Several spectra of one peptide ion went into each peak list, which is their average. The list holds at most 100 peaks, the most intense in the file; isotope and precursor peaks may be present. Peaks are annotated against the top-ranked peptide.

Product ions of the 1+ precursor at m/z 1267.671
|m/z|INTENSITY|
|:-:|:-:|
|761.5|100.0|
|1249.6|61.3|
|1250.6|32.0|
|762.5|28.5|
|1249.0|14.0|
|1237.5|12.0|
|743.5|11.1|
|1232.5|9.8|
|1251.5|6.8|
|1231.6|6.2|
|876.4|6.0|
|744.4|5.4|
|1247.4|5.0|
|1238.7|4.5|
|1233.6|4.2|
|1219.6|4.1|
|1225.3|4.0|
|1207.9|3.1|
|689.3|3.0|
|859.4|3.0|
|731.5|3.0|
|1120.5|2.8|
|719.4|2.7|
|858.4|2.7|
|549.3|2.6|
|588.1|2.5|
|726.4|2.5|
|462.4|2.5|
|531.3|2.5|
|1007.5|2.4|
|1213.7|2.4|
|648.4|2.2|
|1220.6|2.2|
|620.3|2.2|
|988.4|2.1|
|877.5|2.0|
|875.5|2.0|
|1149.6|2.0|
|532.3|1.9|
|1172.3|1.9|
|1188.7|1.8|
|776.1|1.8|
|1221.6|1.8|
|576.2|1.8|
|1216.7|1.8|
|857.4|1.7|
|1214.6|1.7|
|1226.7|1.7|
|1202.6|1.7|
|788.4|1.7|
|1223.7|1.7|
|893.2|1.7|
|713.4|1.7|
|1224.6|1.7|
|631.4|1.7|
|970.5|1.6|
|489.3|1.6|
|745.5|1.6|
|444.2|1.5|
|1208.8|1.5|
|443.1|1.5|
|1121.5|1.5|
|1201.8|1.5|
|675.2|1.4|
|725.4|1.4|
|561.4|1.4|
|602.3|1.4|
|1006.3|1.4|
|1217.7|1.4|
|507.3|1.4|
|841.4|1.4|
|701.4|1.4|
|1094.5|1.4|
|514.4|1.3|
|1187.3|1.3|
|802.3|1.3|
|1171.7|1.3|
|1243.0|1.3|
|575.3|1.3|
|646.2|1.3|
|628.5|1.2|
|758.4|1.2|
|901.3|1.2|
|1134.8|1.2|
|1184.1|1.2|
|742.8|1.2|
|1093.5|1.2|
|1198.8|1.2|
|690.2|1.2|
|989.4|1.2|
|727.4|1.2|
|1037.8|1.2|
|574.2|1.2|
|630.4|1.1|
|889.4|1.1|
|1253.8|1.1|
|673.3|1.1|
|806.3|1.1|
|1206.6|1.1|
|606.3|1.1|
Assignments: 549.3 (y5) | 648.4 (y6) | 761.5 (y7) | 1007.5 (y9) | 743.5 (y7-H2O) | 1249.6 (prec-H2O) | 744.4 (y7-H2O 13C) | 762.5 (y7 13C)
Best candidate: FIMDLVSSLSR [secure]
Monoisotopic mass: 1266.6642 Da
Cleavages seen: 4 of 10
Source protein: Neprilysin (Mme, P07861)
Residues: 375-385
Species: Rattus norvegicus

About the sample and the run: The specimen is from Rattus norvegicus. Method used for fragmentation: CID. The fragment scans are low resolution (about ±0.5 m/z).